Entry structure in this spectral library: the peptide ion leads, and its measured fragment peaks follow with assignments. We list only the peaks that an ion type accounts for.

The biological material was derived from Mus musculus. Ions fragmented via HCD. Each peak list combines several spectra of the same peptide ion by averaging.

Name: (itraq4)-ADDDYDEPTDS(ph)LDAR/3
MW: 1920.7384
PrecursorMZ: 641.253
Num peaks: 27
102.06 46 imm(E)
136.08 56 imm(Y)
145.11 14 intact tag
158.09 4 y1-NH3
171.11 12 PT-CO internal
175.12 30 y1
181.10 5 y3^2
199.11 5 PT internal
216.15 5 b1
245.08 13 DE internal
246.16 91 y2
331.18 18 b2
361.18 12 y3
428.71 11 y8-H3PO4^2
446.20 42 b3
477.70 14 y8^2
543.29 19 y5-H3PO4
561.23 100 b4
658.32 40 y6-H3PO4
696.29 4 a5
724.29 25 b5
759.37 31 y7-H3PO4
760.36 15 y7-H3PO4 iso1
839.32 70 b6
856.41 42 y8-H3PO4
954.39 4 y8
968.35 21 b7
Conf.: 99%